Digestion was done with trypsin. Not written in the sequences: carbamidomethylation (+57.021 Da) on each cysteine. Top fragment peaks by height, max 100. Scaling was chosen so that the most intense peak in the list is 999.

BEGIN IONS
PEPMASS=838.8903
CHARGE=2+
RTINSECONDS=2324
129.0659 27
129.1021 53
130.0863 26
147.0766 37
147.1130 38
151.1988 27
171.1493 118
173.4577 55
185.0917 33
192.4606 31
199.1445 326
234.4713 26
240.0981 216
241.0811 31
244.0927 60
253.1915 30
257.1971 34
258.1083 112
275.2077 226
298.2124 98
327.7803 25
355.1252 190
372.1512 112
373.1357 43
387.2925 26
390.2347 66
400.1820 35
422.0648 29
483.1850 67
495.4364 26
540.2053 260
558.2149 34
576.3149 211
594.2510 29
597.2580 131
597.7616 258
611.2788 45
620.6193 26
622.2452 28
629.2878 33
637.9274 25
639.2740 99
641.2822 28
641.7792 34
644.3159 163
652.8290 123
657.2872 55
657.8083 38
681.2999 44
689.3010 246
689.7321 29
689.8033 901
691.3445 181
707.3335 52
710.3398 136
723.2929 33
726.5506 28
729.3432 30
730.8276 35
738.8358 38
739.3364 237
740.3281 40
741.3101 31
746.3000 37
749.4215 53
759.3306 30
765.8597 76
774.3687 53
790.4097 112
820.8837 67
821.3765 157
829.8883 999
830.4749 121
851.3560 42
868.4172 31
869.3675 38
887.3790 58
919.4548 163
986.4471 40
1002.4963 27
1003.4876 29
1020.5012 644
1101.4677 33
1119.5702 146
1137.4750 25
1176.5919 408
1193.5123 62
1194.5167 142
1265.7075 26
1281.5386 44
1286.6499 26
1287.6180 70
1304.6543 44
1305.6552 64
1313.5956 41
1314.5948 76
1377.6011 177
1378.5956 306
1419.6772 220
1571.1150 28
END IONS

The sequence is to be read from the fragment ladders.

Taking the precursor at m/z 838.8903 with its charge of 2+, we get a neutral mass of 1675.766 Da.

y ions: C-terminus first, starting mass water plus a proton (19.018):
y1 147.1130: +128.0952 = K
y2 275.2077: +128.0947 = K
y3 390.2347: +115.0270 = D
y4 576.3149: +186.0802 = W
y5 691.3445: +115.0296 = D
y6 790.4097: +99.0652 = V
y7 919.4548: +129.0451 = E
y8 1020.5012: +101.0464 = T
y9 1119.5702: +99.0690 = V
y10 1176.5919: +57.0217 = G
y11 1304.6543: +128.0624 = Q
y12 1419.6772: +115.0229 = D
Going from the last y ion to the whole peptide (MH+): 257.10 = a gap that could be C(+57.02) + P, or E + Q

We read the b series from the N-terminus, starting from a proton (1.007):
b2 258.1083: +257.1010 = a gap that could be A + W, or C(+57.02) + P, or E + Q
b3 373.1357: +115.0274 = D
b5 558.2149: +185.0792 = a gap that could be A + N, or G + Q
b6 657.2872: +99.0723 = V
b8 887.3790: +230.0918 = a gap that could be E + T, or M + V
b9 986.4471: +99.0681 = V
b10 1101.4677: +115.0206 = D

What the steps support is [257.1010]DQGVTEVDWDKK; they leave the rest open.

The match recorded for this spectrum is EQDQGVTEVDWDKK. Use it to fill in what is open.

Gap 257.1010 -> EQ (257.101)
Total: 1675.769 Da calculated, 1675.766 Da from the precursor.

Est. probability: 99%
Peak assignments:
ion	m/z
parent-H2O 2+	829.8883
y8	1020.5012
y10	1176.5919
b5-H2O	540.2053
y2	275.2077
y12	1419.6772
b2-H2O	240.0981
y4	576.3149
b3-H2O	355.1252
y5	691.3445
y7	919.4548
y11-NH3 2+	644.3159
y9	1119.5702
y12 2+	710.3398
y11 2+	652.8290
y6	790.4097
b2	258.1083
int QDQ	372.1512
b6-H2O	639.2740
y13-NH3 2+	765.8597
y11-NH3	1287.6180
b4-H2O	483.1850
y3	390.2347
y11 isotope	1305.6552
int QD	244.0927
b8	887.3790
b6	657.2872
y1-H2O	129.1021
y13 2+	774.3687
y11	1304.6543
b3	373.1357
b9	986.4471
b7-H2O	740.3281
b8-H2O	869.3675
y1	147.1130
int DQGV	400.1820
b5	558.2149
y2-H2O	257.1971
b10	1101.4677
a6	629.2878
b2-NH3	241.0811
b7-NH3	741.3101
y8-H2O	1002.4963
y11-H2O	1286.6499
y1-NH3	130.0863